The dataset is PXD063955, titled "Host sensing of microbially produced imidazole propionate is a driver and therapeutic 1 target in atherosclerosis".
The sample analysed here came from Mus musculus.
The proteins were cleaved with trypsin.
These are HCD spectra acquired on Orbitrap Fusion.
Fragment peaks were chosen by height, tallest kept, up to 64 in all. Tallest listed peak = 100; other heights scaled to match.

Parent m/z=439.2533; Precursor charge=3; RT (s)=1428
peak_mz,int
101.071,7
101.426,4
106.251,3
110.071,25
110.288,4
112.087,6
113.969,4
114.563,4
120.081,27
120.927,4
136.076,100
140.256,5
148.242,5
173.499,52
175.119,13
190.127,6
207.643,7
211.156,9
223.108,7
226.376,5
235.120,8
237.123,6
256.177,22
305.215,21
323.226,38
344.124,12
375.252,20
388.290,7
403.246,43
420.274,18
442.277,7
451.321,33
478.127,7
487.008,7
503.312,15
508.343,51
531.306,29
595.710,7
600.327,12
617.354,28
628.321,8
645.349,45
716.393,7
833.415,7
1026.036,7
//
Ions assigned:
101.071: Imm-Q
112.087: Imm-R-NH3
120.081: b2-NH3(2+)
136.076: Imm-Y
256.177: b2
305.215: tag ion
375.252: a3
403.246: b3
451.321: y1
503.312: a4
508.343: y2
531.306: b4
617.354: a5
628.321: b5-NH3
645.349: b5
Ranking:
1. RVFQNYGK[TMTpro] (99%)
Modified residues: a TMTpro tag on K8 | Molecular formula: C54[13C]7H95N15[15N]2O15 | Calculated mass: 1314.7369 Da | From protein: Annexin A1 (Anxa1, P10107) | Protein positions: 235-242 | Measured neutral mass: 1314.738 Da | Order not fixed by the main ion series: R1-V2